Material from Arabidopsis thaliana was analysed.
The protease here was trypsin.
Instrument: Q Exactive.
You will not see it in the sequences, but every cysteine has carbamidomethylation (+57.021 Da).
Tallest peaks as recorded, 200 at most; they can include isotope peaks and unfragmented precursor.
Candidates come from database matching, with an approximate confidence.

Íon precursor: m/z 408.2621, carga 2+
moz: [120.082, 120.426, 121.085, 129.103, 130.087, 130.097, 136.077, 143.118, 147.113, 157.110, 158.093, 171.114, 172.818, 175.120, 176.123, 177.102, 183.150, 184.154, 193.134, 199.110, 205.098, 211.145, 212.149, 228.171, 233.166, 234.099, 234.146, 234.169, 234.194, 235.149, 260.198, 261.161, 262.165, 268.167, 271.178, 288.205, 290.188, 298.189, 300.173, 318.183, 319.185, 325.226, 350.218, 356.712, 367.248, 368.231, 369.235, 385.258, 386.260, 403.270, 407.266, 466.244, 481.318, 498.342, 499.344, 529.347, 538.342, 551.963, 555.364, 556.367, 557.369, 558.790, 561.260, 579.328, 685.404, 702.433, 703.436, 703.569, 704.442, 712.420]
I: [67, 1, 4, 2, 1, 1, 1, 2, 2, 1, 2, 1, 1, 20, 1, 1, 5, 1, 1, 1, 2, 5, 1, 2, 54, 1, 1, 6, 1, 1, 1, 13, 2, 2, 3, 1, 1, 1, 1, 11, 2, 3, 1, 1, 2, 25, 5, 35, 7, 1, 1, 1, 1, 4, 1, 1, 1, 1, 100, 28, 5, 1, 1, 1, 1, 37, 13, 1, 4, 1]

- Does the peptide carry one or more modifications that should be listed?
  The answer is no.

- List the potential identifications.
  1. LFGIPLR 0.99

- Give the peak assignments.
    120.082 F immonium
  121.085 F immonium 13C
  143.118 int GI-CO
  157.110 y1-H2O
  158.093 y1-NH3
  171.114 int GI
  175.120 y1
  176.123 y1 13C
  177.102 int FG-CO
  183.150 int IP-CO
  184.154 int IP-CO 13C
  205.098 int FG
  211.145 int IP
  212.149 int IP 13C
  233.166 a2
  234.169 a2 13C
  261.161 b2
  262.165 b2 13C
  268.167 int GIP
  271.178 y2-NH3
  288.205 y2
  290.188 a3
  300.173 b3-H2O
  318.183 b3
  319.185 b3 13C
  367.248 y3-H2O
  368.231 y3-NH3
  369.235 y3-NH3 13C
  385.258 y3
  386.260 y3 13C
  481.318 y4-NH3
  498.342 y4
  499.344 y4 13C
  538.342 y5-NH3
  555.364 y5
  556.367 y5 13C
  557.369 y5 13C2
  685.404 y6-NH3
  702.433 y6
  703.436 y6 13C
  704.442 y6 13C2

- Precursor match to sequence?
  The deviation from the calculated m/z of 408.2605 is +3.8 ppm.

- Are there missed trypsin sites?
  No, none.

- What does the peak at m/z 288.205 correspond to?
  You are looking at y2 at m/z 288.205, which corresponds to the last 2 residues (LR), charge 1+.

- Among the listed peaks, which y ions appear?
  y1, y2, y3, y4, y5 and y6.